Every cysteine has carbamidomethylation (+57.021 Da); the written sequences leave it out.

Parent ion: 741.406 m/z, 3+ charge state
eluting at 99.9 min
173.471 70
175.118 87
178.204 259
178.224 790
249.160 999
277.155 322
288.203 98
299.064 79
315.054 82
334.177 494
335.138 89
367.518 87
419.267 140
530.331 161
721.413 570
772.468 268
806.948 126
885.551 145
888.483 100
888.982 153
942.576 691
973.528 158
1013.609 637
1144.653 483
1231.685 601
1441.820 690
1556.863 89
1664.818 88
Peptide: YLGLYGNPLSMAGLK[GG]ELLR
Estimated confidence: 99%
Lower-ranked matches: none
Mods: a diglycine remnant of ubiquitin on K15
Protein: Leucine-rich repeat-containing protein 14 (LRRC14, Q15048)
Stretches of unproven order: Y1-L2, G6-N7, P8-L9, E16-L17
Peak labels: y1 = 175.118; y2 = 288.203; y4 = 530.331; y5 = 772.468; y6 = 885.551; y7 = 942.576; y8 = 1013.609; y9 = 1144.653; y10 = 1231.685; y12 = 1441.820; y12++ = 721.413; y14++ = 806.948; y15++ = 888.483; y17++ = 973.528; b2 = 277.155; b3 = 334.177; a2 = 249.160; int YGN = 335.138; y15++ isotope = 888.982

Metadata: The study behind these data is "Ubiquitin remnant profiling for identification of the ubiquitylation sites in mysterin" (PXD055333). The sample was sourced from Homo sapiens. Sample details: strain: HEK293T; material: cells; genotype: mysterin RZ finger mutant (H4509A) overexpression; extract: K-ε-GG ubiquitin remnant peptide enrichment. The digest was prepared with trypsin. Note that the data were acquired on Orbitrap Fusion Lumos with HCD fragmentation.